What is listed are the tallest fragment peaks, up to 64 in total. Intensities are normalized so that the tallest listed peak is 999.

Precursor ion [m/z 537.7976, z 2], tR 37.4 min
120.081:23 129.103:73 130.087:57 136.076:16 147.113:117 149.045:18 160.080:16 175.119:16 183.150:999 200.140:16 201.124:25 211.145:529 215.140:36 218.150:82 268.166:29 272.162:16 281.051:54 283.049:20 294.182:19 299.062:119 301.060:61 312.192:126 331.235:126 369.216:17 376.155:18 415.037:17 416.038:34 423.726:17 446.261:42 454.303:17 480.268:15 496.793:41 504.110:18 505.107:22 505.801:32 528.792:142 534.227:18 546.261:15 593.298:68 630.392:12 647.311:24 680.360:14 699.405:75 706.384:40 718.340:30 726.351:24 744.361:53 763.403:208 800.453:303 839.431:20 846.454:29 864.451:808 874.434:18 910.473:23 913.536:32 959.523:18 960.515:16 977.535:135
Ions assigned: y1-H2O = 129.103, y1-NH3 = 130.087, y1 = 147.113, a2 = 183.150, y2-H2O = 200.140, y2-NH3 = 201.124, b2 = 211.145, LT internal = 215.140, y2 = 218.150, LTG internal = 272.162, b3-H2O = 294.182, b3 = 312.192, y3 = 331.235, b4 = 369.216, LM(ox)D internal = 376.155, y8-H2O++ = 423.726, y4 = 446.261, y9-H2O++ = 480.268, precursor-CH4SO++ = 505.801, precursor-H2O++ = 528.792, y5 = 593.298, b7-CH4SO = 680.360, y7-CH4SO = 699.405, y6 = 706.384, b7-H2O = 726.351, b7 = 744.361, y7 = 763.403, y8-CH4SO = 800.453, b8-H2O = 839.431, y8 = 864.451, b9-H2O = 910.473, y9-CH4SO = 913.536, y9-H2O = 959.523, y9-NH3 = 960.515, y9 = 977.535
Peptide call: PLTGLM(ox)DLAK [high]
Modified residues: oxidation on M6; Monoisotopic mass: 1073.5791 Da; Precursor mass error: +1.5 ppm; Share of listed intensity explained: 87%; Bonds covered: 9 of 9; Protein match: Tubulinyl-Tyr carboxypeptidase 1 (VASH1, Q7L8A9); Position in protein: 149-158; Measured neutral mass: 1073.581 Da; Order not shown by the fragments: none

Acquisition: The biological material was derived from Homo sapiens. For digestion, trypsin was used. Fragmentation was carried out by HCD.